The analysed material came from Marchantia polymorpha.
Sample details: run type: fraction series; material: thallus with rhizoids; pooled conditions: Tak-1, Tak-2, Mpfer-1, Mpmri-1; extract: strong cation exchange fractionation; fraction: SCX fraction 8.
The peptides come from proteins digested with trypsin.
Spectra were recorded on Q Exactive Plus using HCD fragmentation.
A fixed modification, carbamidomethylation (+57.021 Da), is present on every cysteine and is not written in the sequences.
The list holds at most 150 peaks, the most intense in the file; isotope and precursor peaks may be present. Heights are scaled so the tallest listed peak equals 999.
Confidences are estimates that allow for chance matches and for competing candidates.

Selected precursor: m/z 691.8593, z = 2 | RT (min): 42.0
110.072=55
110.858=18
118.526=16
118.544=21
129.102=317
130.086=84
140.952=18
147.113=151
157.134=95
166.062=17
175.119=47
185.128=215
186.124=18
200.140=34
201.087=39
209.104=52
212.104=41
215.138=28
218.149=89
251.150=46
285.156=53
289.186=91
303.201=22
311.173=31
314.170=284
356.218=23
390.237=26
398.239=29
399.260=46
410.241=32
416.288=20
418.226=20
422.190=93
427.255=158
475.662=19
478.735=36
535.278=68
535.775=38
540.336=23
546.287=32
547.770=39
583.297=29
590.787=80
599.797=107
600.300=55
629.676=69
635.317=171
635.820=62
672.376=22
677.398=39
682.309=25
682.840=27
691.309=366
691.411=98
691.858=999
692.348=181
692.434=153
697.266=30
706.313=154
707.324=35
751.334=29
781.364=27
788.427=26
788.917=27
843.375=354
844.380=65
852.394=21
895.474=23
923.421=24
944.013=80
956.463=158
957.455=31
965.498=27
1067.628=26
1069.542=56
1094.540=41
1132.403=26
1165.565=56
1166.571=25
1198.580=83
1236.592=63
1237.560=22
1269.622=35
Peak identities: 147.113 = y1; 218.149 = y2; 289.186 = y3; 418.226 = y4; 546.287 = y5; 706.313 = y6; 843.375 = y7; 422.190 = y7²⁺; 956.463 = y8; 478.735 = y8²⁺; 1069.542 = y9; 535.278 = y9²⁺; 1198.580 = y10; 599.797 = y10²⁺; 1269.622 = y11; 635.317 = y11²⁺; 185.128 = b2; 314.170 = b3; 427.255 = b4; 540.336 = b5; 677.398 = b6; 965.498 = b8; 1094.540 = b9; 547.770 = b9²⁺; 1165.565 = b10; 1236.592 = b11; 129.102 = y1-H2O; 130.086 = y1-NH3; 200.140 = y2-H2O; 590.787 = y10-H2O²⁺; 157.134 = a2; 399.260 = a4; 691.858 = precursor²⁺; 201.087 = internal-AE; 251.150 = internal-LH; 356.218 = internal-ELL; 110.072 = immonium H; 535.775 = y9²⁺ iso1; 600.300 = y10²⁺ iso1; 635.820 = y11²⁺ iso1; 844.380 = y7 iso1; 1166.571 = b10 iso1
Match: IAELLHCQEAAK 99%
Theoretical neutral mass: 1381.7024 Da
Mass error: +1.2 ppm
Backbone bonds with an ion: 11 of 11
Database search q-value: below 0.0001
From protein: Dolichyl-diphosphooligosaccharide--protein glycosyltransferase subunit 2 (AXG93_3105s1190, A0A176WLM7)
Residues: 99-110
Species: Marchantia polymorpha